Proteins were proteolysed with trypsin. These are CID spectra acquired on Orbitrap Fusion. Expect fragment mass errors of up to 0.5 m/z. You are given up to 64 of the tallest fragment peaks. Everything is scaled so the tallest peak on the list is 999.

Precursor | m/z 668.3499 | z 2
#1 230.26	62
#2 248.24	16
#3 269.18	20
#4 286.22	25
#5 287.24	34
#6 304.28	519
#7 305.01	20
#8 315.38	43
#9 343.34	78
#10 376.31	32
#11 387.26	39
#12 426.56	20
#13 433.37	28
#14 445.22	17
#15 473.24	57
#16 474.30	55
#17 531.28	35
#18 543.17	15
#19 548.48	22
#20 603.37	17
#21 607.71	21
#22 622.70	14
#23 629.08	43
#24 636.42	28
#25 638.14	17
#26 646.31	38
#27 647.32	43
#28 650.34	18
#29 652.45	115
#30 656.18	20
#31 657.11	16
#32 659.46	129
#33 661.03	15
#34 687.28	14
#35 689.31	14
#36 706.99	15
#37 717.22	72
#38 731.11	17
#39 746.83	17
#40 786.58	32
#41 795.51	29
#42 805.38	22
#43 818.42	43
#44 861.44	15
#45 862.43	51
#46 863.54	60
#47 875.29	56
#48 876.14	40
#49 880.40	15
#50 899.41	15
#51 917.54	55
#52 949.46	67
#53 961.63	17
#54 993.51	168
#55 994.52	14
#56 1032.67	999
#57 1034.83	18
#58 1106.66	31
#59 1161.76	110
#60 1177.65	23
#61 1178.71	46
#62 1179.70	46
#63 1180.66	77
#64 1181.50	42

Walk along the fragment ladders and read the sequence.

At charge 2+, a precursor m/z of 668.3499 gives a neutral mass of 1334.685 Da.

The y-ion series, read from the C-terminus, with a start of 19.018 (water plus a proton):
y2 304.28: +285.26 = perhaps E + R, or V + W (order unknown)
y 805.38: +501.10 = an unread stretch
y 862.43: +57.05 = G
y 993.51: +131.08 = M
Remaining mass between the last y ion and MH+: 342.18 = L/I with the terminal +229.16

Here is the b series, read from the N-terminus and starting from a proton (1.007):
b1 343.34: +342.33 = L/I with the terminal +229.16
b3 531.28: +187.94 = perhaps G + M, or S + T (order unknown)
b5 818.42: +287.14 = perhaps M + R, or T + W (order unknown)
b6 917.54: +99.12 = V
b7 1032.67: +115.13 = D
b8 1161.76: +129.09 = E
Last b -> MH+ - H2O (whole peptide): 155.92 = R

Partial sequence: [+229.1629]-LMG{287.14}VDER. I and L are not distinguished.

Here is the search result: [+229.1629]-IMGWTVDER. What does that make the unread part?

287.14: WT, 287.127 by calculation
The whole peptide comes to 1334.686 Da, against 1334.685 measured.

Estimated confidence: almost certain, 99%
Explained peaks: 286.22 [y2-18], 287.24 [y2-17], 304.28 [y2], 315.38 [a1], 343.34 [b1], 531.28 [b3], 659.46 [p-18^2], 805.38 [y6], 818.42 [b5], 862.43 [y7], 917.54 [b6], 993.51 [y8], 994.52 [y8 isotope], 1032.67 [b7], 1161.76 [b8]